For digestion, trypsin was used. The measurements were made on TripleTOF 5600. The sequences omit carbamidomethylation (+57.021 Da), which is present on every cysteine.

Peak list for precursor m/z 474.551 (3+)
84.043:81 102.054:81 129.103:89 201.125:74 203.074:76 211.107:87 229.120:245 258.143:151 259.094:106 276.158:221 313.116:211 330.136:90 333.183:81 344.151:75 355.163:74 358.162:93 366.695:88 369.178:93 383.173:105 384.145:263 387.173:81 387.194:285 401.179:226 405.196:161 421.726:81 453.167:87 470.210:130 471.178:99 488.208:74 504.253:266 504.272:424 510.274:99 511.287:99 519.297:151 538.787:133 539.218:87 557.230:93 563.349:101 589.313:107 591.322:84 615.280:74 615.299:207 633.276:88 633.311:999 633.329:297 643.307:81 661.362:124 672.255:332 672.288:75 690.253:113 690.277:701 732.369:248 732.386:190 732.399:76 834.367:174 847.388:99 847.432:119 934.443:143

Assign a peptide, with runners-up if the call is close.
QSNASSDVEVEEK
Probability correct: 0.99

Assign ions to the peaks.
[(102.054, "imm(E)"), (129.103, "y1-H2O"), (201.125, "internal-VE-CO"), (211.107, "internal-VE-H2O"), (229.120, "internal-VE"), (258.143, "y2-H2O"), (259.094, "internal-EE"), (276.158, "y2"), (313.116, "b3-NH3"), (330.136, "b3"), (358.162, "internal-EVE"), (366.695, "y6²⁺"), (383.173, "b4-H2O"), (384.145, "b4-NH3"), (387.194, "y3-H2O"), (401.179, "b4"), (405.196, "y3"), (471.178, "b5-NH3"), (488.208, "b5"), (504.272, "y4"), (557.230, "b6-H2O"), (615.299, "y5-H2O"), (633.311, "y5"), (672.255, "b7-H2O"), (690.277, "b7"), (732.369, "y6"), (847.388, "y7"), (934.443, "y8")]

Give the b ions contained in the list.
b3, b4, b5 and b7.

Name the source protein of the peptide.
PC4 and SFRS1-interacting protein (PSIP1, O75475), residues 101 to 113.

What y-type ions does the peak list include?
y2, y3, y4, y5, y6, y7 and y8.

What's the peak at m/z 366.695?
You are looking at y6²⁺ at m/z 366.695, which corresponds to the last 6 residues (VEVEEK), charge 2+.